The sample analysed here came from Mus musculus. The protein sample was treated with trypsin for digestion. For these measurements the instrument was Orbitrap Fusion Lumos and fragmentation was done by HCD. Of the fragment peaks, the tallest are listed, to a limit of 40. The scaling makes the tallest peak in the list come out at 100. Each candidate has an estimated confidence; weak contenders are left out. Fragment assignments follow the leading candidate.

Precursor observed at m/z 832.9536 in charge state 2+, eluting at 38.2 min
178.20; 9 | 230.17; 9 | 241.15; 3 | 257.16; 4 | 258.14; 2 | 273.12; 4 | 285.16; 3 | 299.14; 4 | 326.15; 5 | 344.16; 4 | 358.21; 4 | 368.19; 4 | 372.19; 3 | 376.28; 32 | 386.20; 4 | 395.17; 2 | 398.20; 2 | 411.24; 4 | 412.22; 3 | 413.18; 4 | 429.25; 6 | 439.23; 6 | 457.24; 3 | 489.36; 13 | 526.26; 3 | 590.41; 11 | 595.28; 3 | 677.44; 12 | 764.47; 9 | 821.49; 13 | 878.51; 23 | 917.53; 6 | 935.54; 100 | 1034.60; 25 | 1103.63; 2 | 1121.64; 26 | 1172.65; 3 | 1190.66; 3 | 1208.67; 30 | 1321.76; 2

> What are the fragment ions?
y_1	376.28
y_2	489.36
y_3	590.41
y_4	677.44
y_5	764.47
y_6	821.49
y_7	878.51
y_8	935.54
y_9	1034.60
y_10	1121.64
y_11	1208.67
y_12	1321.76
b_5	344.16
b_6	457.24
y_8-H2O	917.53
y_10-H2O	1103.63
y_11-H2O	1190.66
b_5-H2O	326.15
b_6-H2O	439.23
b_7-H2O	526.26
a_6	429.25
internal GLS	258.14
internal TGGG	273.12
internal GGGL	285.16
whole tag	230.17

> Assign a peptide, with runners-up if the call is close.
ATGGGLSSVGGGSSTIK[+229.1629] (99%)

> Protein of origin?
Keratin, type II cytoskeletal 6B (KRT6B, P04259, Homo sapiens), residues 534 to 550.

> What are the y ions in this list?
y1, y2, y3, y4, y5, y6, y7, y8, y9, y10, y11 and y12.

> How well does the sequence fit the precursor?
Theory gives m/z 832.9545; the error is then -1.0 ppm.

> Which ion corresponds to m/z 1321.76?
The peak at m/z 1321.76 is assigned to y_12, which represents the last 12 residues (LSSVGGGSSTIK), charge 1+.